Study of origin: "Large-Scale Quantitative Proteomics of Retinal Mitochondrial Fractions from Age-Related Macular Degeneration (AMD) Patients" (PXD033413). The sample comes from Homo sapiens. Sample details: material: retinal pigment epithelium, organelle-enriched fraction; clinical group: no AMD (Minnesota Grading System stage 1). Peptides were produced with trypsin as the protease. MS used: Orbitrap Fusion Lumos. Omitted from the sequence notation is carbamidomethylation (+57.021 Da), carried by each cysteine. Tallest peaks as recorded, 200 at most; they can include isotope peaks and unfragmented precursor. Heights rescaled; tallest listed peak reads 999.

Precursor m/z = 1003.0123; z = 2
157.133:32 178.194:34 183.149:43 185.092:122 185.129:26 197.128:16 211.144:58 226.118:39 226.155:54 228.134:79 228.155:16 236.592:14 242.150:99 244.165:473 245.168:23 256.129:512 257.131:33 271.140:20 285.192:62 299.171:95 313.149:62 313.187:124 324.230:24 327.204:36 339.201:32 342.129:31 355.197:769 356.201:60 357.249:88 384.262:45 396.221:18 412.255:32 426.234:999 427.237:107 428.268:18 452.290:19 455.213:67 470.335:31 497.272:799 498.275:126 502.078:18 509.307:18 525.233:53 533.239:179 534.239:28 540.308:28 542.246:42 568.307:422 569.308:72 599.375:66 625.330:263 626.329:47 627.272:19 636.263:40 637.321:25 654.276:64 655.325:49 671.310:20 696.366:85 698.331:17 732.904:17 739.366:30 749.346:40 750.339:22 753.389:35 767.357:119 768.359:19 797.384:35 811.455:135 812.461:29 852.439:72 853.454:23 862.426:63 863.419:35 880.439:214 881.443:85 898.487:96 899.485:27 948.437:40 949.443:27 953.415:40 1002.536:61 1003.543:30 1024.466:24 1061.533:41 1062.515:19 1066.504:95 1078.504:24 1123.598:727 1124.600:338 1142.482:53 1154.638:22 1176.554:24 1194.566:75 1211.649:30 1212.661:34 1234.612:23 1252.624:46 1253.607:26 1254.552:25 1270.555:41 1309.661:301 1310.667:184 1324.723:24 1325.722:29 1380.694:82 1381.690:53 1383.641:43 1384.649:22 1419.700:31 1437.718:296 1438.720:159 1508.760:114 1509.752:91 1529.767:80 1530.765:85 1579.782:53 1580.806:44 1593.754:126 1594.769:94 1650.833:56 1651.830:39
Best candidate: (+42.01)-AAAVAAAGAGEPQSPDELLPK 0.99
PTMs: acetylation on the N-terminus
Share of listed intensity explained: 75%
Bond coverage: 16 of 20
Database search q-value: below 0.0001
Source protein: Mitochondrial import receptor subunit TOM22 homolog (TOMM22, Q9NS69)
Residues: 2-22
Protein's organism: Homo sapiens
Precursor neutral mass: 2004.010 Da
Residues whose order the peaks leave open: A1-A2, P12-Q13, P15-D16, P20-K21
What each peak is:
internal-LP-CO 183.149
b2 185.092
internal-LP 211.144
internal-PQ 226.118
y2-H2O 226.155
a3 228.134
internal-AAV 242.150
y2 244.165
y2 isotope 245.168
b3 256.129
b3 isotope 257.131
internal-AAAG 271.140
internal-PQS 313.149
internal-AAVA 313.187
internal-LLP 324.230
a4 327.204
internal-PDE 342.129
b4 355.197
b4 isotope 356.201
y3 357.249
b5 426.234
b5 isotope 427.237
internal-PDEL 455.213
y4 470.335
b6 497.272
b6 isotope 498.275
internal-PQSPD 525.233
b7 568.307
b7 isotope 569.308
y5 599.375
b8 625.330
b8 isotope 626.329
internal-PQSPDE 654.276
b9 696.366
b10 753.389
y7 811.455
y7 isotope 812.461
y8 898.487
y8 isotope 899.485
y10 1123.598
y10 isotope 1124.600
b14-H2O 1176.554
b14 1194.566
y12 1309.661
y12 isotope 1310.667
y13 1380.694
y13 isotope 1381.690
y14-H2O 1419.700
y14 1437.718
y14 isotope 1438.720
y15 1508.760
y15 isotope 1509.752
y16 1579.782
y17 1650.833
y17 isotope 1651.830